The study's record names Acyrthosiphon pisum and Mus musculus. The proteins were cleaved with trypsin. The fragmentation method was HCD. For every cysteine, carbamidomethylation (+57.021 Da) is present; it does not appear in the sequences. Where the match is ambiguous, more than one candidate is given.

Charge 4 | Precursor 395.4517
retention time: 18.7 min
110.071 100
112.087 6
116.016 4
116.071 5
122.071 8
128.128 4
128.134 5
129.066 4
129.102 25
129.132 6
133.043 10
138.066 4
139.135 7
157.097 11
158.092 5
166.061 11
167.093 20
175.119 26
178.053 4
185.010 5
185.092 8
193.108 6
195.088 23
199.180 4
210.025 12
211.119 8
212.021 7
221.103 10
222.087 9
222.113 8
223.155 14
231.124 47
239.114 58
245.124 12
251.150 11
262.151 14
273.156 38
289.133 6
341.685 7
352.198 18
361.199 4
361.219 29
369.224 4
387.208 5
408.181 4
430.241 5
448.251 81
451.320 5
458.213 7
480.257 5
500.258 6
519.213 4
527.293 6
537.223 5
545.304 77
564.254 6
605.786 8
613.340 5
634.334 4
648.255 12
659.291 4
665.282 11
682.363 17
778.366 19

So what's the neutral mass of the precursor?
1577.778 Da. Working: subtract the proton mass 1.00728 from the m/z, then multiply by 4.

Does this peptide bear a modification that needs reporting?
No, nothing to report.

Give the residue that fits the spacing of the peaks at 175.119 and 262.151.
The gap comes to 87.032. The residue that fits is serine (S), residue mass 87.032.

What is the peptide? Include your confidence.
THIQECKHPSVSR
Match probability: 99%
Alternatives: none

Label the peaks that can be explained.
110.071,imm H
112.087,imm R-NH3
133.043,imm C(cam)
157.097,internal PS-CO
158.092,y1-NH3
175.119,y1
185.092,internal PS
211.119,a2
221.103,b2-H2O
223.155,internal HI-CO
239.114,b2
245.124,y2-NH3
251.150,internal HI
262.151,y2
273.156,y5²⁺
289.133,internal CK
341.685,y6²⁺
352.198,b3
361.219,y3
430.241,y4-H2O
448.251,y4
480.257,b4
527.293,y5-H2O
545.304,y5
605.786,y10-NH3²⁺
682.363,y6

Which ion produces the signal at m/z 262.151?
The m/z 262.151 peak is y2, meaning the last 2 residues (SR), charge 1+.

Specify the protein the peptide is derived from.
Mucolipin-1 (Mcoln1, Q99J21, Mus musculus), residues 279 to 291.